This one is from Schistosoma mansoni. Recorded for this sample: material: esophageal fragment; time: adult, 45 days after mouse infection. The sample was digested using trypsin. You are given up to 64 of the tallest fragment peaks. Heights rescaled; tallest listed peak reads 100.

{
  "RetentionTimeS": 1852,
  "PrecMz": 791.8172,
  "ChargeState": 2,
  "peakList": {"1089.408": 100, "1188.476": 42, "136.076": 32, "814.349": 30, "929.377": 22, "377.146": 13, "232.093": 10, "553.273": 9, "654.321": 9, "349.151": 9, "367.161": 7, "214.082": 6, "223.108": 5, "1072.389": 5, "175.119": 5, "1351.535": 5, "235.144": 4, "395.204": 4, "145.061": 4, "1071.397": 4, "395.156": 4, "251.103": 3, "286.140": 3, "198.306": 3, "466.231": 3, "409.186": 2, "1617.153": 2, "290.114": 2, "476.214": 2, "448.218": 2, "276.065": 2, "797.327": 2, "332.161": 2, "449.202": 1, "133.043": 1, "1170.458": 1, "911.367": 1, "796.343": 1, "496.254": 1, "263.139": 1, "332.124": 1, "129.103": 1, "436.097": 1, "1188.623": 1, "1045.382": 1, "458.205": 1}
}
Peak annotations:
* 175.12 = y1
* 395.20 = y3
* 496.25 = y4
* 553.27 = y5
* 654.32 = y6
* 814.35 = y7
* 929.38 = y8
* 1089.41 = y9
* 1188.48 = y10
* 1351.54 = y11
* 145.06 = b2
* 232.09 = b3
* 395.16 = b4
* 796.34 = y7-H2O
* 797.33 = y7-NH3
* 911.37 = y8-H2O
* 1071.40 = y9-H2O
* 1072.39 = y9-NH3
* 1170.46 = y10-H2O
* 214.08 = b3-H2O
* 377.15 = b4-H2O
* 476.21 = b5-H2O
* 367.16 = a4
* 223.11 = internal-SY-CO
* 235.14 = internal-YV-CO
* 251.10 = internal-SY
* 263.14 = internal-YV
* 276.07 = internal-C[Carbamidomethyl]D
* 436.10 = internal-C[Carbamidomethyl]DC[Carbamidomethyl]
* 133.04 = immonium C(cam)
* 136.08 = immonium Y
Leading candidate: SGSYVC[Carbamidomethyl]DC[Carbamidomethyl]TGTGYR
Confidence: 99%
PTMs: carbamidomethylation on C6 and carbamidomethylation on C8; Elemental formula: C63H95N19O25S2; Mass error: +0.7 ppm; Matched intensity: 90%; Cleavages seen: 11 of 13